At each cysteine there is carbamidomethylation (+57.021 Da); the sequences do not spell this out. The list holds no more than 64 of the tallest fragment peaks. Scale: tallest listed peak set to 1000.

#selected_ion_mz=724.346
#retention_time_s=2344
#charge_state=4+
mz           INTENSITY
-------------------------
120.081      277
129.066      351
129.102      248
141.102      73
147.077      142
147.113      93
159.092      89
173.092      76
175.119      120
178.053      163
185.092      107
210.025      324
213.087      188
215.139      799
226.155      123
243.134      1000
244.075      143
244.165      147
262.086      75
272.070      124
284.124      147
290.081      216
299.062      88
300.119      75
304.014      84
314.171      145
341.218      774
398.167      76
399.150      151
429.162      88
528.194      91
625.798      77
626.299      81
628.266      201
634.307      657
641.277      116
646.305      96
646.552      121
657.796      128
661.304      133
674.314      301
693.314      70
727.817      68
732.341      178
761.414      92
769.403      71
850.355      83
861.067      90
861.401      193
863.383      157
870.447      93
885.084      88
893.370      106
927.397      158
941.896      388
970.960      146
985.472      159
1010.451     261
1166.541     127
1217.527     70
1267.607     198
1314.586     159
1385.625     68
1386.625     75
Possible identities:
- LEAPDADELPKGEFDPGQDTYQHPPK, good
Calculated mass: 2893.3406 Da | Explained intensity: 56% | Species: Homo sapiens | Order taken from the database: L1-E2, P4-L9, P10-D15, P16-Q18, Y21-H23
Assignments:
* 243.134 = b2
* 215.139 = a2
* 341.218 = y3
* 634.307 = y11++
* 674.314 = internal-PKGEFD
* 120.081 = Imm-F
* 129.102 = y1-H2O
* 1267.607 = y11
* 861.401 = y23+++ iso1
* 213.087 = internal-PD
* 985.472 = y8
* 399.150 = internal-PDAD
* 284.124 = internal-APD
* 244.165 = y2
* 970.960 = y17++
* 314.171 = b3
* 226.155 = y2-H2O
* 641.277 = internal-PDADEL
* 185.092 = internal-PD-CO
* 870.447 = y7
* 147.113 = y1
* 528.194 = internal-PDADE
* 861.067 = y23+++
* 626.299 = y11-NH3++ iso1
* 625.798 = y11-NH3++
* 398.167 = internal-DPGQ
* 769.403 = y6
Probable co-eluting peptide: ECPSDECGAGVFMASHFDR [z=3] - y1 175.119, b2 290.081, y5 661.304, y6 732.341, y7 863.383, y8 1010.451, y10 1166.541

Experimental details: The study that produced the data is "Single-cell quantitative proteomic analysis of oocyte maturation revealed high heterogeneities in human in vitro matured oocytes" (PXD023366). Organism of origin: Homo sapiens. Recorded for this sample: material: oocyte (single cell); time: germinal vesicle stage; treatment: none (immature). Digest: trypsin. The measurements used Q Exactive HF as the mass spectrometer and HCD for fragmentation.